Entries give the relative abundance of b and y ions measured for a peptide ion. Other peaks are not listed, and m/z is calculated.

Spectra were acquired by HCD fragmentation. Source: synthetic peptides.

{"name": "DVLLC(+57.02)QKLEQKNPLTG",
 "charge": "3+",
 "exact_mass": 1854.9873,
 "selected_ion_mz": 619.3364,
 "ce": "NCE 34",
 "mass": [177.087, 215.103, 328.187, 387.224, 441.271, 501.267, 550.294, 564.325, 614.324, 628.354, 629.362, 708.369, 735.393, 757.420, 764.911, 821.453, 886.463, 970.539, 1127.642, 1255.700],
 "intensity": [448, 999, 490, 270, 80, 116, 46, 46, 34, 138, 76, 251, 191, 79, 207, 207, 93, 45, 53, 59],
 "assignment": ["y2", "b2", "b3", "y4", "b4", "y5", "b9(2+)", "y10(2+)", "b10(2+)", "y11(2+)", "y6", "y12(2+)", "b12(2+)", "y7", "y13(2+)", "y14(2+)", "y8", "b8", "y10", "y11"]}

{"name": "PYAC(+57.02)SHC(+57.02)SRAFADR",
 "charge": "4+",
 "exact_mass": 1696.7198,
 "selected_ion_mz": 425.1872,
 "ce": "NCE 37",
 "mass": [175.119, 261.123, 290.146, 290.148, 332.160, 361.183, 373.842, 402.853, 411.714, 456.196, 491.730, 508.251, 560.259, 579.289, 603.775, 683.791, 719.309],
 "intensity": [999, 90, 30, 30, 30, 135, 79, 50, 110, 74, 346, 103, 225, 165, 419, 274, 219],
 "assignment": ["y1", "b2", "y2", "y5(2+)", "b3", "y3", "y9(3+)", "y10(3+)", "y7(2+)", "y11(3+)", "y8(2+)", "y4", "y9(2+)", "y5", "y10(2+)", "y11(2+)", "y12(2+)"]}

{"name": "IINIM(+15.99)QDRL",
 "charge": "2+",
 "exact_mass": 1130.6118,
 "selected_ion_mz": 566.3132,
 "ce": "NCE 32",
 "mass": [227.175, 288.203, 339.666, 341.218, 396.208, 403.230, 453.229, 454.302, 509.771, 531.289, 678.324, 791.408, 905.451, 1018.535],
 "intensity": [261, 111, 13, 210, 43, 39, 38, 15, 43, 181, 454, 281, 999, 138],
 "assignment": ["b2", "y2", "y5(2+)", "b3", "y6(2+)", "y3", "y7(2+)", "b4", "y8(2+)", "y4", "y5", "y6", "y7", "y8"]}

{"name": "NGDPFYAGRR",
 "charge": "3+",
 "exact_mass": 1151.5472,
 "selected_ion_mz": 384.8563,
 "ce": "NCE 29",
 "mass": [172.072, 175.119, 194.624, 230.143, 287.099, 311.675, 385.209, 388.242, 433.735, 459.279, 491.249, 519.759, 622.342, 769.410],
 "intensity": [46, 115, 7, 61, 11, 183, 333, 13, 999, 30, 9, 57, 69, 29],
 "assignment": ["b2", "y1", "y3(2+)", "y4(2+)", "b3", "y5(2+)", "y6(2+)", "y3", "y7(2+)", "y4", "y8(2+)", "y9(2+)", "y5", "y6"]}

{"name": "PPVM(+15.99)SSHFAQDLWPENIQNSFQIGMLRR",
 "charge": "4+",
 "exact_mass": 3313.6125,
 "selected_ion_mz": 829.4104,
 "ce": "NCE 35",
 "mass": [175.119, 294.181, 376.673, 450.208, 485.726, 549.755, 554.308, 601.649, 607.269, 611.330, 632.366, 663.811, 675.359, 731.901, 752.340, 756.851, 788.922, 853.444, 899.408, 901.970, 970.445, 995.010, 1051.552, 1109.065, 1173.095, 1208.613, 1326.615],
 "intensity": [165, 34, 154, 180, 108, 110, 21, 82, 785, 22, 15, 77, 65, 41, 180, 21, 139, 89, 44, 999, 41, 207, 93, 65, 37, 68, 32],
 "assignment": ["y1", "b3", "b7(2+)", "b8(2+)", "b9(2+)", "b10(2+)", "y9(2+)", "y15(3+)", "b11(2+)", "y10(2+)", "y5", "b12(2+)", "y11(2+)", "y12(2+)", "b7", "b13(2+)", "y13(2+)", "y14(2+)", "b8", "y15(2+)", "b9", "y16(2+)", "y17(2+)", "y18(2+)", "y19(2+)", "y20(2+)", "b12"]}

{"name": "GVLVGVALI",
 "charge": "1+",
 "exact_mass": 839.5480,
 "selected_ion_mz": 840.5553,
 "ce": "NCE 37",
 "mass": [157.097, 245.186, 270.181, 369.250, 426.271, 596.377],
 "intensity": [434, 125, 999, 120, 201, 58],
 "assignment": ["b2", "y2", "b3", "b4", "b5", "b7"]}

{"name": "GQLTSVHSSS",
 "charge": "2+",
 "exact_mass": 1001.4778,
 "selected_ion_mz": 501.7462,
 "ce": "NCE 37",
 "mass": [186.087, 193.082, 280.114, 299.171, 352.664, 400.219, 417.173, 516.241, 603.273, 704.321, 810.410, 817.405],
 "intensity": [999, 20, 21, 68, 9, 8, 579, 85, 141, 218, 6, 130],
 "assignment": ["b2", "y2", "y3", "b3", "y7(2+)", "b4", "y4", "y5", "y6", "y7", "b8", "y8"]}

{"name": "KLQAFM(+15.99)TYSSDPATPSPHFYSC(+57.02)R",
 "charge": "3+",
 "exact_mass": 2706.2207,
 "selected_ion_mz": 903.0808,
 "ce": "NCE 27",
 "mass": [370.245, 483.716, 527.232, 575.759, 585.245, 626.282, 644.798, 693.324, 710.327, 728.842, 732.313, 779.366, 836.433, 854.873, 871.409, 966.425, 986.928, 999.497, 1053.457, 1060.446, 1150.510, 1169.499, 1173.561, 1233.528, 1251.557, 1288.588, 1419.647, 1557.725],
 "intensity": [92, 275, 42, 761, 117, 237, 65, 97, 999, 97, 95, 98, 65, 76, 92, 251, 63, 73, 83, 46, 905, 54, 79, 45, 113, 671, 76, 133],
 "assignment": ["b3", "y7(2+)", "y8(2+)", "y9(2+)", "y4", "y10(2+)", "b11(2+)", "b12(2+)", "y12(2+)", "b13(2+)", "y5", "b14(2+)", "b7", "y15(2+)", "b16(2+)", "y7", "y17(2+)", "b8", "y8", "y18(2+)", "y9", "y20(2+)", "b10", "y21(2+)", "y10", "b11", "y12", "b14"]}

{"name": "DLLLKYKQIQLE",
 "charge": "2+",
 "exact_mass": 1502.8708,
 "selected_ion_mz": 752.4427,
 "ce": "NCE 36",
 "mass": [148.060, 229.118, 261.145, 342.202, 389.203, 437.773, 455.286, 501.803, 502.287, 525.303, 558.345, 581.845, 583.381, 622.374, 630.346, 746.445, 758.441, 874.540, 921.504, 1002.598, 1049.599, 1115.682, 1162.683, 1243.741, 1275.767],
 "intensity": [163, 999, 133, 515, 24, 10, 90, 27, 16, 9, 22, 5, 21, 10, 11, 96, 55, 48, 44, 50, 60, 27, 31, 9, 9],
 "assignment": ["y1", "b2", "y2", "b3", "y3", "b7(2+)", "b4", "b8(2+)", "y4", "y8(2+)", "b9(2+)", "y9(2+)", "b5", "b10(2+)", "y5", "b6", "y6", "b7", "y7", "b8", "y8", "b9", "y9", "b10", "y10"]}

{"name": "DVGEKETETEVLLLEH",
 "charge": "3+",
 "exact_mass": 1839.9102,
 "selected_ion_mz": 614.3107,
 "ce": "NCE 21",
 "mass": [156.077, 215.103, 272.124, 285.119, 312.689, 362.224, 398.203, 401.167, 426.745, 444.701, 477.269, 495.225, 511.287, 559.746, 609.280, 624.372, 656.835, 658.304, 665.822, 720.883, 722.364, 723.440, 759.352, 778.906, 785.404, 813.915, 852.483, 888.395, 953.530, 989.442, 1118.485, 1217.553, 1330.637],
 "intensity": [174, 322, 15, 155, 98, 134, 438, 28, 36, 47, 145, 132, 880, 535, 686, 999, 35, 27, 283, 44, 128, 470, 42, 24, 13, 848, 141, 211, 80, 85, 355, 124, 17],
 "assignment": ["y1", "b2", "b3", "y2", "y5(2+)", "y6(2+)", "y3", "b4", "y7(2+)", "b8(2+)", "y8(2+)", "b9(2+)", "y4", "b10(2+)", "b11(2+)", "y5", "y11(2+)", "b6", "b12(2+)", "y12(2+)", "b13(2+)", "y6", "b7", "b14(2+)", "y13(2+)", "y14(2+)", "y7", "b8", "y8", "b9", "b10", "b11", "b12"]}

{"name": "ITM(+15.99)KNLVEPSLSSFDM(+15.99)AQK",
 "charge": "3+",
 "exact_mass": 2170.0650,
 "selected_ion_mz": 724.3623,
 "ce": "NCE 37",
 "mass": [147.113, 215.139, 275.171, 302.660, 346.208, 359.202, 362.174, 408.736, 473.257, 490.269, 493.244, 604.312, 608.271, 613.790, 717.396, 755.339, 816.465, 842.371, 929.403, 945.507, 1042.487, 1129.519, 1226.572, 1355.615],
 "intensity": [406, 382, 364, 33, 631, 94, 129, 46, 61, 195, 541, 604, 515, 143, 606, 425, 273, 519, 999, 287, 213, 232, 227, 51],
 "assignment": ["y1", "b2", "y2", "b5(2+)", "y3", "b6(2+)", "b3", "b7(2+)", "b8(2+)", "b4", "y4", "b5", "y5", "y11(2+)", "b6", "y6", "b7", "y7", "y8", "b8", "y9", "y10", "y11", "y12"]}

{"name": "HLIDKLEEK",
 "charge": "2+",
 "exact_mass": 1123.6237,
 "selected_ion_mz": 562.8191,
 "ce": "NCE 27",
 "mass": [147.113, 240.134, 251.150, 276.155, 364.234, 405.198, 479.261, 489.766, 494.290, 518.282, 646.377, 761.404, 874.488, 978.525, 987.572],
 "intensity": [157, 68, 903, 263, 81, 43, 200, 115, 104, 72, 198, 180, 999, 130, 314],
 "assignment": ["y1", "b4(2+)", "b2", "y2", "b3", "y3", "b4", "b8(2+)", "y8(2+)", "y4", "y5", "y6", "y7", "b8", "y8"]}

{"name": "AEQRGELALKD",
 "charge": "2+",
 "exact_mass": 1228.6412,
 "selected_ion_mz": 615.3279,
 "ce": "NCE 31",
 "mass": [201.087, 262.140, 336.159, 375.224, 392.701, 428.220, 446.261, 485.247, 515.288, 542.268, 548.809, 559.345, 579.809, 671.311, 745.409, 784.395, 855.432, 901.510, 968.516, 1029.569],
 "intensity": [13, 364, 7, 64, 38, 43, 34, 25, 73, 8, 15, 19, 6, 108, 9, 148, 636, 6, 999, 8],
 "assignment": ["b2", "y2", "b6(2+)", "y3", "b7(2+)", "b8(2+)", "y4", "b4", "y9(2+)", "b5", "b10(2+)", "y5", "y10(2+)", "b6", "y7", "b7", "b8", "y8", "b9", "y9"]}